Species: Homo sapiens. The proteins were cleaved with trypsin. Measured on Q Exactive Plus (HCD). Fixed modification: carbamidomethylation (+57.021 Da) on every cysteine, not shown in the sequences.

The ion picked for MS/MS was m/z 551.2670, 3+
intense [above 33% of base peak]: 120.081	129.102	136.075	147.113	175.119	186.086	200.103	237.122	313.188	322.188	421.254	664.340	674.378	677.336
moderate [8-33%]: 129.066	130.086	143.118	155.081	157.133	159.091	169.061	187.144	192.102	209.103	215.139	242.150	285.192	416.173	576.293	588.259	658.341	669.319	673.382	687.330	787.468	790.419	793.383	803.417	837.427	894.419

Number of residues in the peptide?
A total of 14 residues.

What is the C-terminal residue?
R, arginine.

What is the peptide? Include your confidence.
MFHATVATENEVFR (99%)

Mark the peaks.
* 175.119 = y_1
* 322.188 = y_2
* 421.254 = y_3
* 664.340 = y_5
* 793.383 = y_6
* 894.419 = y_7
* 416.173 = b_3
* 588.259 = b_5
* 687.330 = b_6
* 669.319 = b_6-H2O
* 120.081 = immonium F

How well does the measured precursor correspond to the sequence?
The error is -2.0 ppm relative to the theoretical m/z of 551.2681.

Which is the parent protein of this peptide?
Gamma-interferon-inducible protein 16 (IFI16, Q16666), residues 599 to 612.

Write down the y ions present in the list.
y1, y2, y3, y5, y6 and y7.